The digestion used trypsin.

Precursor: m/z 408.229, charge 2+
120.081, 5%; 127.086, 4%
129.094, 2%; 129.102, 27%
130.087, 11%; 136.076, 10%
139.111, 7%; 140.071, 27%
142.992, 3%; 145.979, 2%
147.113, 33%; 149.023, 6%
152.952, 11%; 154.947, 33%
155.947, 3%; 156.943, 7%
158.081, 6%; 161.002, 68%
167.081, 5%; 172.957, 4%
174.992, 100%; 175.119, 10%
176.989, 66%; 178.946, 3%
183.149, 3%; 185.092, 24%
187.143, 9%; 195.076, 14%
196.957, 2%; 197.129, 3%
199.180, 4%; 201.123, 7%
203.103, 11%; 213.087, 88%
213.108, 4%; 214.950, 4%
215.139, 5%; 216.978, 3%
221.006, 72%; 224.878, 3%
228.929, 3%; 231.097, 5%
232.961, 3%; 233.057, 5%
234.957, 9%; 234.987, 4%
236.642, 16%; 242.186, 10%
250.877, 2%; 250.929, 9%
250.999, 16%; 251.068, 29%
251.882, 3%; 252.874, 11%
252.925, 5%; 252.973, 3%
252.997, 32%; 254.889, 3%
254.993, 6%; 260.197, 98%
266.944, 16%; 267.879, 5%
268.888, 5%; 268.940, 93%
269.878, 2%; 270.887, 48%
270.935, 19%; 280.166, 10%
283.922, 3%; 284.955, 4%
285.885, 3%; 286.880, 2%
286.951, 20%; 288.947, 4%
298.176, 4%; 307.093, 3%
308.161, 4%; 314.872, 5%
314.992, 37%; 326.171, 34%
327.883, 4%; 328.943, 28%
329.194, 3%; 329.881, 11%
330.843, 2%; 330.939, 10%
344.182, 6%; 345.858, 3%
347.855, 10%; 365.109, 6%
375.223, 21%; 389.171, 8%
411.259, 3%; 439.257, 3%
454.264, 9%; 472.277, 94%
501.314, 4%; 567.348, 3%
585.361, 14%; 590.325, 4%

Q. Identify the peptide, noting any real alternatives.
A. ETLPDLK [firm, 98%]

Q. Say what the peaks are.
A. 129.102 = y1-H2O; 130.087 = y1-NH3; 147.113 = y1; 203.103 = a2; 213.087 = b2-H2O; 231.097 = b2; 236.642 = y4^2+; 242.186 = y2-H2O; 260.197 = y2; 326.171 = b3-H2O; 344.182 = b3; 375.223 = y3; 439.257 = int. LPDL; 454.264 = y4-H2O; 472.277 = y4; 567.348 = y5-H2O; 585.361 = y5